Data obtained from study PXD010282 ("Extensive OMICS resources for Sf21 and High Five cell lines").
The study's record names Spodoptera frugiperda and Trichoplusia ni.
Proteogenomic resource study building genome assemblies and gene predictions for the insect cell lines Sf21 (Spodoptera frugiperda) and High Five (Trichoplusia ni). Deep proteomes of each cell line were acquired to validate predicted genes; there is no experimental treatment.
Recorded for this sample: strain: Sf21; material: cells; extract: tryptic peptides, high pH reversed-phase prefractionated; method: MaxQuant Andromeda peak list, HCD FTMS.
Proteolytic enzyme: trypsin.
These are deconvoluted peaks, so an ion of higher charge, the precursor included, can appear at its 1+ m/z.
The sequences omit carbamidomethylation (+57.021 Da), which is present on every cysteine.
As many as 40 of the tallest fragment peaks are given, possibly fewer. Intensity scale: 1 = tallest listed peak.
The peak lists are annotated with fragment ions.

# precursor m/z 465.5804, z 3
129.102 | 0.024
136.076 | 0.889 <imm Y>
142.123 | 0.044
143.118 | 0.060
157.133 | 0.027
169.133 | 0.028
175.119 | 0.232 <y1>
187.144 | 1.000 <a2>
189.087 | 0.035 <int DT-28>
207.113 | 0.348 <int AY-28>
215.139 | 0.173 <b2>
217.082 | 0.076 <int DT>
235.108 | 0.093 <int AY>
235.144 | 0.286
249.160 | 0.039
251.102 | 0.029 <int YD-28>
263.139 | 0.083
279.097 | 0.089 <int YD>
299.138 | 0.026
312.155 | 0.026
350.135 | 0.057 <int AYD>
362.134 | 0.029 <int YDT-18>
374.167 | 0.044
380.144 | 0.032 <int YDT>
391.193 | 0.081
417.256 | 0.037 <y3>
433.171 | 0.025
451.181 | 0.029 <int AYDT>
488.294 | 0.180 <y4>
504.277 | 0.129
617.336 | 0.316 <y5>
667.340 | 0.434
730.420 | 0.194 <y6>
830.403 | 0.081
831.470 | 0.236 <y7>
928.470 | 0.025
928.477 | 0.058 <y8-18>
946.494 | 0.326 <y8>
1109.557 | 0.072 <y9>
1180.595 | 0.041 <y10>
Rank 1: TLAYDTLEANKR, near certain
Elemental formula: C60H99N17O21
Share of listed intensity explained: 76%
Cleavages seen: 9 of 11
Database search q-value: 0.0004